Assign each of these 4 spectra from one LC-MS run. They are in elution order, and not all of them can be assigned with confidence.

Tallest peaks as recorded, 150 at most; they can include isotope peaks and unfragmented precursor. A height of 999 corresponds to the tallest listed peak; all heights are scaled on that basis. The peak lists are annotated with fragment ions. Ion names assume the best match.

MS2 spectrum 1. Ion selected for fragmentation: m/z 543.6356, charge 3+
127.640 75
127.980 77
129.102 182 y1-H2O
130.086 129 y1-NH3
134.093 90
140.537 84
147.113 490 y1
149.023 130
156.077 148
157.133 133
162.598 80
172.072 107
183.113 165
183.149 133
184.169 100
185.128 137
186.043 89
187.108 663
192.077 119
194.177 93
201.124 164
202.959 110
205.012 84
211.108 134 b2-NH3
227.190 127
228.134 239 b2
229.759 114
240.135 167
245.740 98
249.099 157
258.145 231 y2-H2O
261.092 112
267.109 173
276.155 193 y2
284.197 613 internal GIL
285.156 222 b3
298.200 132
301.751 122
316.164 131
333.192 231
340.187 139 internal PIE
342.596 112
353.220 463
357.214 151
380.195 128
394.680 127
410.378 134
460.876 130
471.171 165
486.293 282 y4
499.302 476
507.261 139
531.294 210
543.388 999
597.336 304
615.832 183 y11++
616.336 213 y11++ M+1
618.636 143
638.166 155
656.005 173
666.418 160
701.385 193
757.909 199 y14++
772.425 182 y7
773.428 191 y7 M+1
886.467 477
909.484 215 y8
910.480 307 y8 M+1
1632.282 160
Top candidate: LNGILAHHTGQPIEK picked at isotope +1 - 0.99
Mods: none; Formula: C72H118N22O21; Monoisotopic mass: 1626.8842 Da; Intensity explained: 32%; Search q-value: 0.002; Species: Candidatus Thiodictyon

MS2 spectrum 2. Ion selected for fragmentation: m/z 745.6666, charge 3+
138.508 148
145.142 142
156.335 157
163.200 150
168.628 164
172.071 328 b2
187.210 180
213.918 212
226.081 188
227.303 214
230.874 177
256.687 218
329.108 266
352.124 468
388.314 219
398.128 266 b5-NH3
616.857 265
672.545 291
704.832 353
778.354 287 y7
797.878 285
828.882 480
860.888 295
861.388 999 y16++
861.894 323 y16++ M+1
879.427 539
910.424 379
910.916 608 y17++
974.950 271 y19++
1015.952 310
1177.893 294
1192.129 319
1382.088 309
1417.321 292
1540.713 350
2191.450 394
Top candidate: NGDGAVTAQ[Deamidated]EFATGHGEQM[Oxidation]AAR - 0.35; else NGDGAVTAQEFATGHGEQM[Oxidation]AAR picked at isotope +1 - 0.15; else none of these - 0.50
Deamidation and a 13C precursor both add about 1 Da.

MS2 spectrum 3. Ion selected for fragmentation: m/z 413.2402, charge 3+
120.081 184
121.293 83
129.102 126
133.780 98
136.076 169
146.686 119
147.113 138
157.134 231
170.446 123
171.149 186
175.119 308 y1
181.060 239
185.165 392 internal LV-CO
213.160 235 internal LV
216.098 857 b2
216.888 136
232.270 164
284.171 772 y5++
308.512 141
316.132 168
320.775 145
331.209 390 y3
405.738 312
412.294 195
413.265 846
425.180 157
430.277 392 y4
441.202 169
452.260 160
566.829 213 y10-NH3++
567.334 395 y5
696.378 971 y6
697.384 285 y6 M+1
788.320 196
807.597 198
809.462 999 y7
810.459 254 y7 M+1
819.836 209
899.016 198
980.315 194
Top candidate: SQLVLEHVGVR picked at isotope +1 - 0.99
Mods: none; Formula: C54H93N17O16; Monoisotopic mass: 1235.6986 Da; Intensity explained: 55%; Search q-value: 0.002; Species: Candidatus Thiodictyon

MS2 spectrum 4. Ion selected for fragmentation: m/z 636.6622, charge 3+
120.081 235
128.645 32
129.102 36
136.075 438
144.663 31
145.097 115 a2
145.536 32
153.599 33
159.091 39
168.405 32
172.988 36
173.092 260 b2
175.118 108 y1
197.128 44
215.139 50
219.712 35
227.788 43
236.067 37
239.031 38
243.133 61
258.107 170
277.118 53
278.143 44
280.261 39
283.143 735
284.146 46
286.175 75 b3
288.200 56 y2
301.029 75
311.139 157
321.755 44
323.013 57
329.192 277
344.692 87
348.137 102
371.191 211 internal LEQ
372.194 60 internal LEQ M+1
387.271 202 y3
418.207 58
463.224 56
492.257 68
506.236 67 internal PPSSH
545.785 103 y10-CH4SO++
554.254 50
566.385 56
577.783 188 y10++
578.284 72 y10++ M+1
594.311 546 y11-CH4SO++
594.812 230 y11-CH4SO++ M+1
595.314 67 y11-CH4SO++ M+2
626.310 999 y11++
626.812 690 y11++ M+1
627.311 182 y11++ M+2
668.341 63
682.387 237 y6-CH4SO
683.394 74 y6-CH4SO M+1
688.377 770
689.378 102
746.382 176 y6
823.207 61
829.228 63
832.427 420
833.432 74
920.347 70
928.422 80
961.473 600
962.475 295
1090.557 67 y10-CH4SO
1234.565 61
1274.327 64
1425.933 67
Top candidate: TALEQLPPSSHPM[Oxidation]DVLR picked at isotope +1 - 0.99
Mods: oxidation on M13; Formula: C82H135N23O27S; Monoisotopic mass: 1905.9618 Da; Intensity explained: 44%; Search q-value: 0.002; Species: Candidatus Thiodictyon

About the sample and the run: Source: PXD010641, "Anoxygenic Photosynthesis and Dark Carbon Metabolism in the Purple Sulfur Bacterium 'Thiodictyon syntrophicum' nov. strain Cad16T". Source organism: Candidatus Thiodictyon syntrophicum str. Cad16. Sample details: strain: Cad16T; genome: GCA_002813775.1; material: cells from in situ dialysis bag culture; medium: autotrophic Pfennig's medium II; setting: Lake Cadagno chemocline, in situ. Proteins were proteolysed with trypsin. Spectra from Q Exactive, fragmentation method HCD.